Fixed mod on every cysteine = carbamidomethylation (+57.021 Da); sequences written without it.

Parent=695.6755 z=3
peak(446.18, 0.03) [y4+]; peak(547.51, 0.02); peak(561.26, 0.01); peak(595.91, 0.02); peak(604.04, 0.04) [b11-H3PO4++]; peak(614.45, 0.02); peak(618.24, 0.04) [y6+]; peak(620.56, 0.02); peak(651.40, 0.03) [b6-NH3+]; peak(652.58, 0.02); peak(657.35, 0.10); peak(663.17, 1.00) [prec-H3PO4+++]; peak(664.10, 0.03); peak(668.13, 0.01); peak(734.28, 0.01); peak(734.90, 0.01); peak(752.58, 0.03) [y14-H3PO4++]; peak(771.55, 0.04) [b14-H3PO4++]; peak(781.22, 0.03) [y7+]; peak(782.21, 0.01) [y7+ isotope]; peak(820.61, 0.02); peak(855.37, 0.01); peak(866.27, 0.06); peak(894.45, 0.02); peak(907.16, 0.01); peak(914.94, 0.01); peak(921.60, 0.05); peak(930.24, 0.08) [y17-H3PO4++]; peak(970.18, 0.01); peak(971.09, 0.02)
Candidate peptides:
1. KQNLLAS[Phospho]REALYGDAAER (85%)
2. another sequence or form (15%)
Modified residues: phosphorylation on S7; Molecular formula: C85H142N27O32P; Theoretical neutral mass: 2084.0052 Da; Error: -0.2 ppm; Explained intensity: 73%; Backbone bonds with an ion: 3 of 17; Stretches of unproven order: K1-L11, G13-D14, A15-R18

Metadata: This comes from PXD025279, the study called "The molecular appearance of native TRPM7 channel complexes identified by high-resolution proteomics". Affinity purification with several anti-TRPM7 antibodies and label-free quantitative MS identified proteins that co-purify with native TRPM7 channels from rodent brain and HEK293 cells. Target-unrelated control antibodies and TRPM7 knockout cells served as negative controls. Proteolysis: trypsin. Mass spectrometer: LTQ Orbitrap Elite. Fragment masses are of low resolution, good to about 0.5 m/z.